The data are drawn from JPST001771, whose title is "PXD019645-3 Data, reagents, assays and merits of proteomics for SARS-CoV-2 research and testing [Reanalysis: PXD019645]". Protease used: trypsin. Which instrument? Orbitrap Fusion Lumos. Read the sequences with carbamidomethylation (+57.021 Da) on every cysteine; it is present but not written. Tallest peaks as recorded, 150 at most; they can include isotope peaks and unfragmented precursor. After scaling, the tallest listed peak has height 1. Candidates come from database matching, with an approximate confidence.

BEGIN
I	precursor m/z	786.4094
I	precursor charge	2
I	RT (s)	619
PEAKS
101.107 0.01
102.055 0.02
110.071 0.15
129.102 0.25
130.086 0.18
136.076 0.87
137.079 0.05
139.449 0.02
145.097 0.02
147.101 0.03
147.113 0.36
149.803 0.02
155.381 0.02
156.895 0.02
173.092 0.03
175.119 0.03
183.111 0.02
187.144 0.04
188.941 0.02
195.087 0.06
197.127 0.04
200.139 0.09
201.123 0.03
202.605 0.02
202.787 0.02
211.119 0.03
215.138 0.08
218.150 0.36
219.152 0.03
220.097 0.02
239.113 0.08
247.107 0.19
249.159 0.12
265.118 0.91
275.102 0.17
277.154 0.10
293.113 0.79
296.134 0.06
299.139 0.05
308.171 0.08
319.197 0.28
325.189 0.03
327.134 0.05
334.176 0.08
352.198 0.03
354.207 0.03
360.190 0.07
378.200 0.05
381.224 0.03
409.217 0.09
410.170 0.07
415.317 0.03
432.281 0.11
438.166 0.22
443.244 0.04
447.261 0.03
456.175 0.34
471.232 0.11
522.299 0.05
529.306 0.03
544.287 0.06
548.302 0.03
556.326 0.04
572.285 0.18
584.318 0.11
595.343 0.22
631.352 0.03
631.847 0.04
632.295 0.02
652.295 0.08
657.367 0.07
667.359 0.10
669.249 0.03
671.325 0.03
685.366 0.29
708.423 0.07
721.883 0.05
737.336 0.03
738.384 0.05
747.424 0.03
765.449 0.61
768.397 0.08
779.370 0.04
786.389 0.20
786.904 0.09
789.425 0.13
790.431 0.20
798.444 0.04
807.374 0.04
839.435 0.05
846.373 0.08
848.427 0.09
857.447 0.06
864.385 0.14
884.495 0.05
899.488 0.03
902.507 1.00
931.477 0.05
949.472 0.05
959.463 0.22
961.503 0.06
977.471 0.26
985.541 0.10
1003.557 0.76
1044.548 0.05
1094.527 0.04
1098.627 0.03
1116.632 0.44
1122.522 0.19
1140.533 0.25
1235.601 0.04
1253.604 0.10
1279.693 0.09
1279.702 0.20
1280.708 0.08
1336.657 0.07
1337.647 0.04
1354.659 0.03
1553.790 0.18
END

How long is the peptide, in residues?
13 amino acid residues.

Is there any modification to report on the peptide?
Nope.

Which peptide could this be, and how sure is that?
- EYYLTHGLYLTAK [confident, 99%]

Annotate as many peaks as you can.
immonium K = 101.107; a1 = 102.055; immonium H = 110.071; y1-H2O = 129.102; y1-NH3 = 130.086; immonium Y = 136.076; immonium Y 13C = 137.079; internal-TA-CO = 145.097; y1 = 147.113; internal-TA = 173.092; internal-LT-CO = 187.144; internal-HG = 195.087; internal-LT-H2O = 197.127; y2-H2O = 200.139; y2-NH3 = 201.123; internal-TH-CO = 211.119; internal-LT = 215.138; y2 = 218.150; y2 13C = 219.152; internal-TH = 239.113; internal-YL-CO = 249.159; a2 = 265.118; b2-H2O = 275.102; internal-YL = 277.154; b2 = 293.113; internal-THG = 296.134; internal-YY-CO = 299.139; internal-HGL = 308.171; y3 = 319.197; internal-YY = 327.134; internal-GLY = 334.176; internal-LTH = 352.198; internal-YLT-H2O = 360.190; internal-YLT = 378.200; internal-LTHG = 409.217; y4 = 432.281; b3-H2O = 438.166; y8-NH3²⁺ = 443.244; internal-GLYL = 447.261; b3 = 456.175; internal-HGLY = 471.232; y5 = 595.343; y11-H2O²⁺ = 631.352; y11-NH3²⁺ = 631.847; b5-H2O = 652.295; y6 = 708.423; y12²⁺ = 721.883; y7 = 765.449; a6 = 779.370; b6 = 807.374; b7-H2O = 846.373; b7 = 864.385; y8-H2O = 884.495; y8 = 902.507; a8 = 949.472; b8-H2O = 959.463; b8 = 977.471; y9-H2O = 985.541; y9 = 1003.557; y10-H2O = 1098.627; y10 = 1116.632; b9-H2O = 1122.522; b9 = 1140.533; b10-H2O = 1235.601; b10 = 1253.604; y11 = 1279.702; y11 13C = 1280.708; b11-H2O = 1336.657; b11 = 1354.659